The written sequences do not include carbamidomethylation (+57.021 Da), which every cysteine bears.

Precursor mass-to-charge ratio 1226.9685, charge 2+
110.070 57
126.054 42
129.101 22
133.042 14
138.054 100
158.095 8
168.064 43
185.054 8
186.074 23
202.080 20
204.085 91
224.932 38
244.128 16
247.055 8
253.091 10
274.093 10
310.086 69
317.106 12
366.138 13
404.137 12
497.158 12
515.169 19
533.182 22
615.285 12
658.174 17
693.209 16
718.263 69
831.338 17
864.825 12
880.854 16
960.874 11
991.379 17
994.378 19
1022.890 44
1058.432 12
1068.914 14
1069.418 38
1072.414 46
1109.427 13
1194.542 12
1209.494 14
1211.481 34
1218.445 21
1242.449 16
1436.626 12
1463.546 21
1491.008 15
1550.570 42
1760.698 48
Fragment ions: 310.086 = y2, 718.263 = y6, 110.070 = immonium H, 1760.698 = y15, 1072.414 = b19(2+), 1022.890 = b18(2+), 1550.570 = y13, 1211.481 = y10, 533.182 = b5, 1463.546 = y12, 1218.445 = precursor-NH3(2+), 202.080 = b2, 994.378 = b17(2+), 515.169 = b5-H2O, 831.338 = y7, 991.379 = y8, 693.209 = b6, 880.854 = y15(2+), 1242.449 = b11, 1068.914 = y18(2+), 133.042 = immonium C(cam), 1109.427 = b10-H2O, 404.137 = b4, 317.106 = b3, 960.874 = y16(2+), 253.091 = HD internal, 185.054 = b2-NH3
First choice: NSDSECPLSHDGYCLHDGVCM, probability 99%
Intensity explained: 55%
Bonds covered: 14 of 20
Protein's organism: Homo sapiens

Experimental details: Sample source (organism): Homo sapiens. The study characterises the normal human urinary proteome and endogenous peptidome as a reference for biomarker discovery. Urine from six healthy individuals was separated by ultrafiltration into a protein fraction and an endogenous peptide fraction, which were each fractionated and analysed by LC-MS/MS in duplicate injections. Recorded for this sample: material: urine; clinical group: healthy; extract: endogenous peptide fraction (ultrafiltrate); fraction: fraction 7-9; method: LC-MS/MS, Q Exactive. The experiment used HCD for fragmentation.